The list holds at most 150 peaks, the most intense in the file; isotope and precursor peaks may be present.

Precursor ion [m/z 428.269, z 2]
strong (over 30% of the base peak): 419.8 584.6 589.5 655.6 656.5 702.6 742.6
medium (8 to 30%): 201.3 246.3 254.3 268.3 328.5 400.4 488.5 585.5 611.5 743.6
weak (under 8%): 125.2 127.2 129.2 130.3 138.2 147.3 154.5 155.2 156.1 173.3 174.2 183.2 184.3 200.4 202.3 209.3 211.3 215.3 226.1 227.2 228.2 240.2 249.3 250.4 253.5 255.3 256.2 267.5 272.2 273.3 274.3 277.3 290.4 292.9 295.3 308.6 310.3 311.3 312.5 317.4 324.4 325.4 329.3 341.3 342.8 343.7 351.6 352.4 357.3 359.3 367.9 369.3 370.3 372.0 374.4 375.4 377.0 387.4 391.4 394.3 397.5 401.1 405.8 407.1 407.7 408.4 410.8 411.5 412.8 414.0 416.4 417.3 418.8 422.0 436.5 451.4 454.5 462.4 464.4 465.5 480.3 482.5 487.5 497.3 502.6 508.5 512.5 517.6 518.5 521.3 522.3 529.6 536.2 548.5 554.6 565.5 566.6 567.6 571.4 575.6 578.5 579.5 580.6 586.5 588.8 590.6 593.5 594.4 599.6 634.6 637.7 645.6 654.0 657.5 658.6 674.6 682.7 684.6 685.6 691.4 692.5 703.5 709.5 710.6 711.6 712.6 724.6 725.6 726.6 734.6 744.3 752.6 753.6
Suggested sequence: LSAPLGGLK
Certainty: 99%
Could also be: nothing close
Modifications: none | Molecular formula: C39H70N10O11 | Backbone bonds with an ion: 5 of 8 | Residues whose order the peaks leave open: G6-K9
Ions assigned:
a2	173.3
b2-H2O	183.2
b2	201.3
b3-H2O	254.3
b3	272.2
y6++	292.9
y7++	328.5
a4	341.3
b4	369.3
b4 isotope	370.3
y8++	372.0
y4	374.4
b5-H2O	464.4
b5-H2O isotope	465.5
b5	482.5
y6	584.6
y6 isotope	585.5
y7	655.6
y7 isotope	656.5
y8-H2O	724.6
y8-H2O isotope	725.6
y8	742.6
y8 isotope	743.6

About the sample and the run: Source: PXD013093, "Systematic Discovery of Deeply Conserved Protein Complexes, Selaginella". The sample was taken from Selaginella moellendorffii. Sample details: run type: fraction series; material: green tissue; extract: native protein extract, size exclusion chromatography; fraction: SEC fraction 05. Proteolysis: trypsin. MS used: Orbitrap Fusion Lumos. Fragment tolerance: 0.5 m/z.